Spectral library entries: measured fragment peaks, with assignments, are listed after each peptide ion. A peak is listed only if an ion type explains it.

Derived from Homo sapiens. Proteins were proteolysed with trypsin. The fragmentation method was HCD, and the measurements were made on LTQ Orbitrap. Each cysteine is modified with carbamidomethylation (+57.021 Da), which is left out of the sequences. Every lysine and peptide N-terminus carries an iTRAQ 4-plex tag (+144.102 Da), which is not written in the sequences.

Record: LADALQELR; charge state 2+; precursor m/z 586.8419
```
* 112.087 [64] "immonium R-NH3"
* 145.108 [177] "tag ion"
* 157.108 [39] "y1-H2O+"
* 158.092 [90] "y1-NH3+"
* 175.119 [255] "y1+"
* 230.199 [39] "a1+"
* 258.194 [56] "b1+"
* 271.176 [114] "y2-NH3+"
* 288.203 [531] "y2+"
* 329.231 [53] "b2+"
* 417.244 [48] "y3+"
* 444.258 [999] "b3+"
* 515.296 [289] "b4+"
* 545.303 [101] "y4+"
* 577.837 [26] "precursor-H2O++"
* 578.325 [28] "precursor-NH3++"
* 600.387 [32] "a5+"
* 628.378 [137] "b5+"
* 658.387 [145] "y5+"
* 729.425 [733] "y6+"
* 756.437 [105] "b6+"
* 844.455 [139] "y7+"
* 885.482 [66] "b7+"
* 915.490 [214] "y8+"
```
Conf.: 0.99

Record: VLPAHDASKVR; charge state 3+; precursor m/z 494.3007
```
* 110.071 [999] "immonium H"
* 158.092 [298] "y1-NH3+"
* 175.119 [876] "y1+"
* 274.187 [623] "y2+"
* 352.732 [724] "y5++"
* 357.265 [145] "b2+"
* 389.224 [164] "b6++"
* 431.276 [167] "internal-ASK"
* 478.775 [582] "y7++"
* 488.297 [251] "precursor-H2O+++"
* 514.293 [165] "y8++"
* 525.354 [505] "b4+"
* 562.820 [816] "y9++"
* 595.356 [139] "b9-H2O++"
* 619.359 [223] "y10++"
* 619.864 [233] "y10++ iso1"
* 633.421 [232] "y4+"
* 704.457 [546] "y5+"
* 819.484 [277] "y6+"
```
Conf.: 0.99

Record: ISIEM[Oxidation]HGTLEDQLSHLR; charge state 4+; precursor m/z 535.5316
```
* 110.071 [334] "immonium H"
* 158.093 [49] "y1-NH3+"
* 167.093 [38] "internal-HG-CO"
* 175.119 [201] "y1+"
* 195.087 [42] "internal-HG"
* 213.135 [45] "y3++"
* 225.098 [85] "internal-SH"
* 251.150 [32] "internal-HL"
* 258.197 [39] "b1+"
* 271.177 [39] "y2-NH3+"
* 288.203 [179] "y2+"
* 338.182 [39] "internal-LSH"
* 345.230 [36] "b2+"
* 368.708 [66] "y6-NH3++"
* 425.262 [326] "y3+"
* 430.318 [58] "a3+"
* 440.302 [65] "b3-H2O+"
* 458.312 [67] "b3+"
* 464.739 [38] "b7++"
* 494.284 [57] "y4-H2O+"
* 506.258 [70] "b8-H2O++"
* 512.294 [999] "y4+"
* 587.356 [187] "b4+"
* 625.378 [265] "y5+"
* 634.834 [34] "y11++"
* 636.323 [50] "b10++"
* 636.828 [61] "b10++ iso1"
* 693.840 [115] "b11++"
* 694.342 [128] "b11++ iso1"
* 734.392 [70] "b5+"
* 736.410 [68] "y6-NH3+"
* 757.872 [34] "b12++"
* 758.369 [39] "b12++ iso1"
```
Conf.: 0.99

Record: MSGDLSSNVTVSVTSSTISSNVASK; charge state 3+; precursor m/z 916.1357
```
* 145.108 [227] "tag ion"
* 159.112 [146] "internal-VS-CO"
* 169.097 [74] "internal-VS-H2O"
* 173.128 [177] "internal-LS-CO"
* 187.107 [64] "internal-VS"
* 201.123 [143] "internal-LS"
* 291.215 [742] "y1+"
* 378.248 [999] "y2+"
* 431.272 [86] "y3-H2O+"
* 449.285 [924] "y3+"
* 535.230 [834] "b4+"
* 548.353 [217] "y4+"
* 648.314 [555] "b5+"
* 662.395 [236] "y5+"
* 717.336 [184] "b6-H2O+"
* 735.346 [194] "b6+"
* 749.425 [290] "y6+"
* 804.372 [77] "b7-H2O+"
* 836.460 [383] "y7+"
* 936.421 [162] "b8+"
* 1035.494 [87] "b9+"
* 1118.526 [88] "b10-H2O+"
```
Conf.: 0.99

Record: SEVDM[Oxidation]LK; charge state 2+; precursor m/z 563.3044
```
* 145.109 [217] "tag ion"
* 232.141 [70] "b1+"
* 291.215 [619] "y1+"
* 361.185 [145] "b2+"
* 404.300 [172] "y2+"
* 432.257 [46] "a3+"
* 460.253 [152] "b3+"
* 487.337 [620] "y3-CH4SO+"
* 531.309 [999] "precursor-CH4SO++"
* 551.337 [89] "y3+"
* 575.280 [298] "b4+"
* 602.364 [125] "y4-CH4SO+"
* 666.364 [46] "y4+"
* 701.432 [77] "y5-CH4SO+"
```
Conf.: 0.99

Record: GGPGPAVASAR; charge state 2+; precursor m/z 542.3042
```
* 145.109 [152] "tag ion"
* 158.092 [63] "y1-NH3+"
* 175.119 [100] "y1+"
* 202.130 [45] "b1+"
* 231.157 [66] "a2+"
* 259.151 [125] "b2+"
* 441.743 [38] "y10++"
* 533.797 [98] "precursor-NH3++"
* 556.322 [43] "y6-H2O+"
* 710.396 [43] "y8-H2O+"
* 728.405 [762] "y8+"
* 807.446 [46] "y9-H2O+"
* 825.458 [999] "y9+"
```
Conf.: 0.99